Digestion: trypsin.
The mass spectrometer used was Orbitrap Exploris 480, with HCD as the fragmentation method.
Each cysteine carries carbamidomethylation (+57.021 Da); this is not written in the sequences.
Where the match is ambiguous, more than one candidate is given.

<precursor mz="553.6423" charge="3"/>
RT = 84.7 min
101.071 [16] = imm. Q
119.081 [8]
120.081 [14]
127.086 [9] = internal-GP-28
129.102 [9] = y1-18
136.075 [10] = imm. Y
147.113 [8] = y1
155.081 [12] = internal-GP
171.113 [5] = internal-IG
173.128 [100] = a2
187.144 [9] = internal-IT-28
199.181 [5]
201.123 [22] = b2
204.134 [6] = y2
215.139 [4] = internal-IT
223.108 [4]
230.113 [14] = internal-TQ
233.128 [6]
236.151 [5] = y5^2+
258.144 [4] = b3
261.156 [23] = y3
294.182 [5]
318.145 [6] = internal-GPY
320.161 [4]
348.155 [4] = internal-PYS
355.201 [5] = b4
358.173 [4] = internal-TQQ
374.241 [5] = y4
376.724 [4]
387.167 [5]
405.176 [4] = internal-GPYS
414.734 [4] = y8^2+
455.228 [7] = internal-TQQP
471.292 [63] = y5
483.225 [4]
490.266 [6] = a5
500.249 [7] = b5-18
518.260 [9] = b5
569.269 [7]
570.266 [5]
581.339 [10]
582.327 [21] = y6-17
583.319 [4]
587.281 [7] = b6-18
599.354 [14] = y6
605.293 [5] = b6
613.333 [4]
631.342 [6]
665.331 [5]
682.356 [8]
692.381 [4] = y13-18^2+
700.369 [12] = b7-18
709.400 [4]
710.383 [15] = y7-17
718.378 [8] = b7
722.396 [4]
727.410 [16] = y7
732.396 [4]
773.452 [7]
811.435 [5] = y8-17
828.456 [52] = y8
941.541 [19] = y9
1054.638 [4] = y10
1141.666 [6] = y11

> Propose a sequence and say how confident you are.
SIGPYSLITQQPLGGK (0.99)